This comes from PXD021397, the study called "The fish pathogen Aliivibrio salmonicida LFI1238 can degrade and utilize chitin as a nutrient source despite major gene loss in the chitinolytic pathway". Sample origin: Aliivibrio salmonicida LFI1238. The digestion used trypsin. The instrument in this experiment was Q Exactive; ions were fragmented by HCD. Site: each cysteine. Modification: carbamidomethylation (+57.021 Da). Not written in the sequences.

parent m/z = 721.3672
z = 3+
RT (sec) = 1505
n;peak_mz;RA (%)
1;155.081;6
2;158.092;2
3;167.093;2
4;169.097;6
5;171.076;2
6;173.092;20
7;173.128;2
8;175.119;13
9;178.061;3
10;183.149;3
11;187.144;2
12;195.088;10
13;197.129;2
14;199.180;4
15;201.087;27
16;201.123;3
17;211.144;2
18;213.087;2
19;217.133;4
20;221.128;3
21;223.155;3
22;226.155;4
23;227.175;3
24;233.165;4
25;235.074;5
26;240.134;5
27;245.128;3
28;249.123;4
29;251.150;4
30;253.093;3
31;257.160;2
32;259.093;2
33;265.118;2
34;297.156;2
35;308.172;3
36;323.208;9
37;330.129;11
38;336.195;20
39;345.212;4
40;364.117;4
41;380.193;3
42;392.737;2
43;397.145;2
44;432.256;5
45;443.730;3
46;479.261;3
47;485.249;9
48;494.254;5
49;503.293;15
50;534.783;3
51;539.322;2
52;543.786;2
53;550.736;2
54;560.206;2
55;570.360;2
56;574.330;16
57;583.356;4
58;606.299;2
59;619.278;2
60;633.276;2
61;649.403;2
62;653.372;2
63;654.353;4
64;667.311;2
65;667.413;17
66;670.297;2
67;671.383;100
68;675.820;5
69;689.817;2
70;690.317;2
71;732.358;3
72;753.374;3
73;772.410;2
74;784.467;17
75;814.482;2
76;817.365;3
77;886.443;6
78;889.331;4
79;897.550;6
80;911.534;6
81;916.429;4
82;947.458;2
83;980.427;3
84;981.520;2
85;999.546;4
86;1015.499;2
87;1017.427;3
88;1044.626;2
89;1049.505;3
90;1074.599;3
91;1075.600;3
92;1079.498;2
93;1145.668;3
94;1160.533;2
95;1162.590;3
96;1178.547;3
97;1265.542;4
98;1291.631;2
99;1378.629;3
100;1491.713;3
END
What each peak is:
mz,ion
158.09,y1-NH3
169.10,int. PA
173.09,a2
173.13,int. TV-CO
175.12,y1
183.15,int. LP-CO
199.18,int. IL-CO
201.09,b2
201.12,int. TV
211.14,int. LP
221.13,int. TF-CO
227.18,int. IL
240.13,int. PAA
249.12,int. TF
253.09,int. HD
257.16,y2-NH3
259.09,int. EE
297.16,int. PAAG
330.13,b3
336.20,y7 2+
392.74,y8 2+
397.15,int. GSHD
432.26,y4
503.29,y5
550.74,b10-H2O 2+
574.33,y6
633.28,b11 2+
653.37,y7-H2O
654.35,y7-NH3
671.38,y7
689.82,b12 2+
690.32,b12 2+ isotope
784.47,y8
889.33,b8
897.55,y9
1017.43,b9
1044.63,y10
1145.67,y11
1265.54,b11
1378.63,b12
1491.71,b13
Sequence: AEEYGSHDKTFILPAAGTVR (99%)
Modified residues: none
Error: -0.3 ppm
Protein: Isocitrate dehydrogenase [NADP] (icd, B6EIM0)
Location: 419-438
Residues whose order the peaks leave open: A1-E2, Y4-D8, G17-V19